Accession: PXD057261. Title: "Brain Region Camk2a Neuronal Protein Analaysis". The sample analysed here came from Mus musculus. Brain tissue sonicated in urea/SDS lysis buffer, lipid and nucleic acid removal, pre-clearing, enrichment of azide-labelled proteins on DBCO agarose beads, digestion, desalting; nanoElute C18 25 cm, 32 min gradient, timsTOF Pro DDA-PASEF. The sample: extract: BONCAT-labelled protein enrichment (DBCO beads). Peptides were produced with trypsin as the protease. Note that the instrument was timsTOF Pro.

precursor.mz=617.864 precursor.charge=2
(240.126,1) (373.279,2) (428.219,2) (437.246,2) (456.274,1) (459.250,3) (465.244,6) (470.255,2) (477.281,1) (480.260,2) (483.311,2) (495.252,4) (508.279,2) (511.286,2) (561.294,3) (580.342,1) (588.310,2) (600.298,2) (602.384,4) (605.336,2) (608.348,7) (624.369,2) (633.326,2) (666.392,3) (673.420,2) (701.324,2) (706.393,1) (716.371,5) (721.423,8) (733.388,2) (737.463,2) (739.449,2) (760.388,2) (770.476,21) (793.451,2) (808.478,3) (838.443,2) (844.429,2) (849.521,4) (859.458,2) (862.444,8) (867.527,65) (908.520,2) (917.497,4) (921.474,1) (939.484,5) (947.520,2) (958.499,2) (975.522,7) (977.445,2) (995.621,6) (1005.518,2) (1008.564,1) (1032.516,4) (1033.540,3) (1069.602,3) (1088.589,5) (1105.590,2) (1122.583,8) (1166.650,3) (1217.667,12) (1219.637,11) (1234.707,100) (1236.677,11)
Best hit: [Glu->pyro-Glu]-EQKPPATQLLK, likely
Peak assignments: {"373.279": "y3", "437.246": "a4", "465.244": "b4", "495.252": "int(PPATQ)", "511.286": "int(PATQL)", "602.384": "y5", "624.369": "int(PATQLL)", "673.420": "y6", "716.371": "b7-H2O", "770.476": "y7", "844.429": "b8-H2O", "849.521": "y8-H2O", "862.444": "b8", "867.527": "y8", "958.499": "b9-NH3", "975.522": "b9", "995.621": "y9", "1234.707": "p"}